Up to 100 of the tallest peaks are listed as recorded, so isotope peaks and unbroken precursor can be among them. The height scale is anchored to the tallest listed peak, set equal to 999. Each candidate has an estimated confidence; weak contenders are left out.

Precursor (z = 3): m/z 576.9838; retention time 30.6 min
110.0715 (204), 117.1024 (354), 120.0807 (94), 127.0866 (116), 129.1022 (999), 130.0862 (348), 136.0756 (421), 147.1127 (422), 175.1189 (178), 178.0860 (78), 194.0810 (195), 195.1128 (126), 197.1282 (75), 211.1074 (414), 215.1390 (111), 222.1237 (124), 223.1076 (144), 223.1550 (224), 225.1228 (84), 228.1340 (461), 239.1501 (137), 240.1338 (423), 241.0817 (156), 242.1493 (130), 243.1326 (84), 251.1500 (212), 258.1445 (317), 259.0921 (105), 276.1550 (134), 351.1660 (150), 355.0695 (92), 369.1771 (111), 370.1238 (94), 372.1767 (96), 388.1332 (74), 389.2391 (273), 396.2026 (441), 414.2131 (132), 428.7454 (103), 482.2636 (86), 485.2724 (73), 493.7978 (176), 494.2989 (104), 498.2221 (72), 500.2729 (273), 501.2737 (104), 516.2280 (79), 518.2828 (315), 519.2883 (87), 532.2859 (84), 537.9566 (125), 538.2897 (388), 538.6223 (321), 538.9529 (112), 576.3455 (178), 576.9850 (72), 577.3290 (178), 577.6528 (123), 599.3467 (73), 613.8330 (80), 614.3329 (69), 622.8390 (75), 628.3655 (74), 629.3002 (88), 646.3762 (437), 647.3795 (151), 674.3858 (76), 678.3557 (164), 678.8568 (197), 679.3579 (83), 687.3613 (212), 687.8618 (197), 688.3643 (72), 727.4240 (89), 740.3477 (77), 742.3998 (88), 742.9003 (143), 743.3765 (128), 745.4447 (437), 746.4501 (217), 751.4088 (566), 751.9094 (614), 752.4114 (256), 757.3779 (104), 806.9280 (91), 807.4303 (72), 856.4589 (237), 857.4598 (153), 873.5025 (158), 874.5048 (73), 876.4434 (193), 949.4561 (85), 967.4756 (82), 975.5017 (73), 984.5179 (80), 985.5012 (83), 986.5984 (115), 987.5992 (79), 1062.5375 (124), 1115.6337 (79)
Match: VQKEEELQVKEKLQ(+0.98)
Certainty: 0.98
Also possible: none in contention
PTMs: deamidation on Q14; Chemical formula: C75H129N19O27; Precursor error: -0.6 ppm; Share of listed intensity explained: 42%; Source protein: Butyrophilin subfamily 2 member A1 (BTN2A1, Q7KYR7); Taxon: Homo sapiens; Observed mass: 1727.930 Da
Annotation:
751.9094  y12++ isotope
751.4088  y12++
228.1340  b2
646.3762  y5
745.4447  y6
211.1074  b2-NH3
518.2828  y4
389.2391  y3
500.2729  y4-H2O
752.4114  y12++ 2nd isotope
746.4501  y6 isotope
687.3613  y11++
678.8568  y11-H2O++ isotope
687.8618  y11++ isotope
493.7978  y8++
678.3557  y11-H2O++
873.5025  y7
647.3795  y5 isotope
742.9003  y12-NH3++
501.2737  y12+++
494.2989  y8++ isotope
428.7454  y7-NH3++
372.1767  int EEL
370.1238  int EEE-H2O
806.9280  y13-NH3++
742.3998  y12-H2O++
519.2883  y4 isotope
243.1326  y2-H2O
679.3579  y11-H2O++ 2nd isotope
967.4756  b8-NH3
613.8330  y10-H2O++
1115.6337  y9
516.2280  int KEEE
622.8390  y10++
628.3655  y5-H2O
388.1332  int EEE
485.2724  b4
874.5048  y7 isotope
688.3643  y11++ 2nd isotope
576.9850  precursor+++
807.4303  y13-NH3++ isotope
614.3329  y10-H2O++ isotope

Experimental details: Species sampled: Homo sapiens. The fragmentation method was HCD.